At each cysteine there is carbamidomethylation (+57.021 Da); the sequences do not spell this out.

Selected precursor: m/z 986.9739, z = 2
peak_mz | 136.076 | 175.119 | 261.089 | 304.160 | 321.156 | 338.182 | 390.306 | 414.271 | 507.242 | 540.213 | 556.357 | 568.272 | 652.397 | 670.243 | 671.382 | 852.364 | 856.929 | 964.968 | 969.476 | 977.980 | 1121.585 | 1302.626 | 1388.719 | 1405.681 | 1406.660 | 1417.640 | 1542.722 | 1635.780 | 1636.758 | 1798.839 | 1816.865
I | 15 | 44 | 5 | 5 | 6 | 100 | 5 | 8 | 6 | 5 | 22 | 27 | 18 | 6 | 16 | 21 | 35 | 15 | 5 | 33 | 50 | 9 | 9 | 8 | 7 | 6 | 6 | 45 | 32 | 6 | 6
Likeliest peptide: MEGSYAGRPLTLETEYR
Probability: 0.90
Next best: none close
Formula: C85H133N23O29S
Theoretical neutral mass: 1971.9360 Da
Precursor error: -1.4 ppm
Share of listed intensity explained: 69%
Bonds covered: 5 of 16
Species: Myxococcus xanthus
Precursor neutral mass: 1971.933 Da
Order not shown by the fragments: M1-E2, G3-R8, P9-E13, T14-E15
Fragment annotation:
ion	m/z
Imm-Y	136.076
y1	175.119
b2	261.089
y2-NH3	321.156
y2	338.182
y4	568.272
b8	852.364
y15++	856.929
parent-H2O++	977.980
y9	1121.585
y12-NH3	1388.719
b13	1405.681
b15	1635.780
b16	1798.839

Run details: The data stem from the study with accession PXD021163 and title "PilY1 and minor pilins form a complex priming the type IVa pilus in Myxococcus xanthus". Taxonomy: Myxococcus xanthus DK 1622. Recorded for this sample: strain: DK1622 derivative. Protease used: trypsin. MS/MS acquired on Q Exactive.